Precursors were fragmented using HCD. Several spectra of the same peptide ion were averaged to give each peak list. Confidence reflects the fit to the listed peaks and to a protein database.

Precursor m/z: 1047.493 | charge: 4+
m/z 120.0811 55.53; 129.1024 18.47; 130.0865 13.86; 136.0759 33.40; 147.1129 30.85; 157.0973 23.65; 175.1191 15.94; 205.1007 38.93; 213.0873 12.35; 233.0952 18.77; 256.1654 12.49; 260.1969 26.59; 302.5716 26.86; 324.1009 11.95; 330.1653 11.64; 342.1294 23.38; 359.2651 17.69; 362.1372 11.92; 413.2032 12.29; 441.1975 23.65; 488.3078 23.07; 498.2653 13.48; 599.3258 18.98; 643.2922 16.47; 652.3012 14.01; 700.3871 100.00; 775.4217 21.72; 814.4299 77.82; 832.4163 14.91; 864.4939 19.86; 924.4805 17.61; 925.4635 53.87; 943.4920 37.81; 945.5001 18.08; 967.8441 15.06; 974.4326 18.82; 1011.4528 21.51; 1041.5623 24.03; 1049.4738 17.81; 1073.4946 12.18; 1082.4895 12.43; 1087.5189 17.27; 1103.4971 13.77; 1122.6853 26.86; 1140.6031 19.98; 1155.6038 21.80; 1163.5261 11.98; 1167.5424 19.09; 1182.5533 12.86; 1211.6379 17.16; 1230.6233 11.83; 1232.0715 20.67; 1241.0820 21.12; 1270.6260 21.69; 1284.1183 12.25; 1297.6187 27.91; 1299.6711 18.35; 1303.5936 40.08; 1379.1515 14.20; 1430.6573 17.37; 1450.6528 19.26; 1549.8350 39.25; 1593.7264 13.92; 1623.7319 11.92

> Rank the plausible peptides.
TMELNRDNLSEFFNIEHDKFIYC(cam)DNVQNPDEVIK, probability 0.99

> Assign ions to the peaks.
imm(F) 120.0811; y1-H2O+ 129.1024; y1-NH3+ 130.0865; imm(Y) 136.0759; y1+ 147.1129; a2+ 205.1007; internal PD 213.0873; b2+ 233.0952; y2+ 260.1969; internal YC(cam) 324.1009; internal LSE 330.1653; internal PDE 342.1294; y3+ 359.2651; b3+ 362.1372; internal PDEV 441.1975; y4+ 488.3078; b11-H2O++ 643.2922; b11++ 652.3012; y6+ 700.3871; y7+ 814.4299; y8-H2O+ 924.4805; y8-NH3+ 925.4635; b8+ 974.4326; b24+++ 1011.4528; y9+ 1041.5623; b25+++ 1049.4738; b26+++ 1082.4895; b9+ 1087.5189; b18++ 1103.4971; y10+ 1155.6038; b19++ 1167.5424; b20-H2O++ 1232.0715; b20++ 1241.0820; y11+ 1270.6260; b21++ 1297.6187; b11+ 1303.5936; b22++ 1379.1515; y12+ 1430.6573; b12+ 1450.6528; y13+ 1593.7264

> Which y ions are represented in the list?
y1, y2, y3, y4, y6, y7, y9, y10, y11, y12 and y13.

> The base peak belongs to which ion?
The m/z 700.3871 peak is y6+, meaning the last 6 residues (PDEVIK), charge 1+.

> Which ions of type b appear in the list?
b2, b3, b8, b9, b11, b12, b18, b19, b20, b21, b22, b24, b25 and b26.